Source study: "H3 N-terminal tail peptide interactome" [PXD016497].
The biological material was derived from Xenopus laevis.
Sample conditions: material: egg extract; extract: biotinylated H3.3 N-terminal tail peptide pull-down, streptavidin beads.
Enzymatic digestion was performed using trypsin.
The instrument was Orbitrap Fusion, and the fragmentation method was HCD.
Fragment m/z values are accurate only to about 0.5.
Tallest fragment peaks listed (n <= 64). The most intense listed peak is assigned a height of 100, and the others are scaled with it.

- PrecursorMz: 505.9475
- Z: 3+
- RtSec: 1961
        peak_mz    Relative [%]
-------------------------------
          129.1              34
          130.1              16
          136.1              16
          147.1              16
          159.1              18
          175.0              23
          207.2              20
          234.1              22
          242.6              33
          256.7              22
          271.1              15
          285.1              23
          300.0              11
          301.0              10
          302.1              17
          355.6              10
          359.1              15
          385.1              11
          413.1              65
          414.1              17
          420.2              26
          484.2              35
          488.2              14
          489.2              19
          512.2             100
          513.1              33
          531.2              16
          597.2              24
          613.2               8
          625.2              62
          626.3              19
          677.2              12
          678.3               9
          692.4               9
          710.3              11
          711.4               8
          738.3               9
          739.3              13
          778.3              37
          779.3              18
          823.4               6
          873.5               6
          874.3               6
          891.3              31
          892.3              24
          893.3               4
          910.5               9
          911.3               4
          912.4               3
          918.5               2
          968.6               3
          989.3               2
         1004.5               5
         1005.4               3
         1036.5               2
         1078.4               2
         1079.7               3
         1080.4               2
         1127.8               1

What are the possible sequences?
RQQVILTEQWSK [99%]

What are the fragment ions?
129.1 a1 or y1-H2O, 147.1 y1, 159.1 immonium W, 207.2 b3(2+), 234.1 y2, 256.7 b4(2+), 285.1 b2, 385.1 a3, 413.1 b3, 414.1 b3 isotope, 420.2 y3, 512.2 b4, 513.1 b4 isotope, 531.2 y4-NH3, 625.2 b5, 626.3 b5 isotope, 677.2 y5, 738.3 b6, 778.3 y6, 779.3 y6 isotope, 873.5 y7-H2O, 874.3 y7-NH3, 891.3 y7, 968.6 b8, 1004.5 y8, 1005.4 y8 isotope

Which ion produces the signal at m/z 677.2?
m/z 677.2 is assigned as y5, that is, the last 5 residues (EQWSK), charge 1+.